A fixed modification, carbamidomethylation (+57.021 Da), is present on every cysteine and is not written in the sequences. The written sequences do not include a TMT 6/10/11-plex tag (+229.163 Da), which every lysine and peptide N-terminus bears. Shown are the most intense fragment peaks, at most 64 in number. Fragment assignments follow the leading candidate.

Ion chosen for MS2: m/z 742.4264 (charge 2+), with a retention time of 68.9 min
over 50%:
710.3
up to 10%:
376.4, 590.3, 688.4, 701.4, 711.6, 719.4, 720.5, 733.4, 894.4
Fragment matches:
733.4 → p-H2O²⁺
701.4 → y4-H2O
590.3 → y3
894.4 → b6
Candidates, best first:
1. TSTM(+15.99)VETLK: 90%
Elemental formula: C58[13C]8H116N12[15N]2O21S
Monoisotopic mass: 1482.8369 Da
Bonds covered: 1 of 8
Source protein: Histone H2A (PAPYR_10303, A0ABQ8U8Z0)
Location: 11-19
Protein's organism: Paratrimastix pyriformis

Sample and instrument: Species sampled: Paratrimastix pyriformis. Enzymatic digestion was performed using trypsin. Acquired on Orbitrap Fusion with CID. Fragment tolerance: 0.5 m/z.